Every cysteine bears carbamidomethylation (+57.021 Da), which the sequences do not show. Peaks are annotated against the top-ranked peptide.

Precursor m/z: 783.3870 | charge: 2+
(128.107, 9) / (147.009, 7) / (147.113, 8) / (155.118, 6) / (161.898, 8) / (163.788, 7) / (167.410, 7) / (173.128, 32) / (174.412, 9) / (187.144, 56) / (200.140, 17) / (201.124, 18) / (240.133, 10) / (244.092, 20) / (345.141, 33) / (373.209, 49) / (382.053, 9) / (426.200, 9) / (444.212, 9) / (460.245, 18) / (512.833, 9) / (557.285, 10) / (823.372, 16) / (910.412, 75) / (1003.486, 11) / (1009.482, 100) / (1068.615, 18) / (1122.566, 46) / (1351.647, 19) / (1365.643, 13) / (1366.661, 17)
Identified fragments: y1 147.113; y3 373.209; y4 460.245; y7 823.372; y8 910.412; y9 1009.482; y10 1122.566; y13 1365.643; b2 201.124; b5 444.212; b6 557.285; b3-H2O 240.133; b5-H2O 426.200; a2 173.128; internal GGE 244.092; internal TGGE 345.141
Sequences that fit:
1. VTGGEIVSTFDSPEK (confident)
Chemical formula: C68H108N16O26 | Precursor mass error: -1.7 ppm | Cleavages seen: 8 of 14 | Protein: T-complex protein 1 subunit beta (LOC113508363, A0A7E5X1U5) | Protein positions: 327-341 | Protein's organism: Trichoplusia ni | Neutral mass: 1564.759 Da | Termini: one end was not made by the enzyme | Order not shown by the fragments: V1-T2, G3-E5, T9-D11, P13-E14

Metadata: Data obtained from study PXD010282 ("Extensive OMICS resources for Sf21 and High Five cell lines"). Organisms in this study: Spodoptera frugiperda and Trichoplusia ni. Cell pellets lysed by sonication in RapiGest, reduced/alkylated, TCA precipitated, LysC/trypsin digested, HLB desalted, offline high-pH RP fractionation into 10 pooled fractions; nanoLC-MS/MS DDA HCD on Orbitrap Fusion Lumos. Cleaved with trypsin. Peaks come from MaxQuant's processed lists, in which most multiply charged fragments are given as 1+.